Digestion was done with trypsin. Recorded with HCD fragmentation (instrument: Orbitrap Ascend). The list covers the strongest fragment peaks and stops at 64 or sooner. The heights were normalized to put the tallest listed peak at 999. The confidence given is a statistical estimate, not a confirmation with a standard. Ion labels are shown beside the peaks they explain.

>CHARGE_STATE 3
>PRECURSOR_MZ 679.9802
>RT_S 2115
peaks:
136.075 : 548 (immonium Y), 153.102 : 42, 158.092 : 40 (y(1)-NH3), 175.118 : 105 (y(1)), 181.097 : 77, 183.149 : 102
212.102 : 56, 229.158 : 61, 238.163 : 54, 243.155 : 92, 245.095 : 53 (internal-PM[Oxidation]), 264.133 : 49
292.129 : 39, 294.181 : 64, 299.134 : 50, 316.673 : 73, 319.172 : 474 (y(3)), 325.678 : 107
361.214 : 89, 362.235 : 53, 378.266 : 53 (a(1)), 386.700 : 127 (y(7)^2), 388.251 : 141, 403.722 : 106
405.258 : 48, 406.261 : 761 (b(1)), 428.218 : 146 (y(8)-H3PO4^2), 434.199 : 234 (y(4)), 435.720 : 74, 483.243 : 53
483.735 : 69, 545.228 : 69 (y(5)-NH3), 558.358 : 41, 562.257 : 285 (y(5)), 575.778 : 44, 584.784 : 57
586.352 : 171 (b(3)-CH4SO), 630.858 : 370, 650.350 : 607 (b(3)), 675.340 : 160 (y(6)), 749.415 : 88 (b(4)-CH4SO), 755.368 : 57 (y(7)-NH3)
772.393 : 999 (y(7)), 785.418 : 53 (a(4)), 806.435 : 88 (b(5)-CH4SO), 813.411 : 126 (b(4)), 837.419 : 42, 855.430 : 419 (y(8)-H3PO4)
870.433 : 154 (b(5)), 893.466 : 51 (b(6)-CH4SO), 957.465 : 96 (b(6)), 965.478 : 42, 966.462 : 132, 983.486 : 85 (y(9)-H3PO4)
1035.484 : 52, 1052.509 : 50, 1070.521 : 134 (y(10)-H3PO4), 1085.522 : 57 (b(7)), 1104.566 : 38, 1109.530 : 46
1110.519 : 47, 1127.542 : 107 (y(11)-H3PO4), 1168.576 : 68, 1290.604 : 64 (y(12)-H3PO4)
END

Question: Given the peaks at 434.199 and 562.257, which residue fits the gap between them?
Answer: The difference is 128.058, which corresponds to glutamine (Q), residue mass 128.059.

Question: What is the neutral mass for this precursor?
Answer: 2036.919 Da, calculated as (m/z − 1.00728) × 3.

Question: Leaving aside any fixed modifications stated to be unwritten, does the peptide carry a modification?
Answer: Yes, modified as follows: a TMTpro tag on the N-terminus, oxidation on M3 and phosphorylation on T8.

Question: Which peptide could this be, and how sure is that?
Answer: [TMTpro]-TPM[Oxidation]YGSQT[Phospho]PLQDGSR
Confidence in the match: 0.99
Competing matches: none

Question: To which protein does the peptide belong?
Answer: Transcription elongation factor SPT5 (SUPT5H, O00267), residues 784 to 798.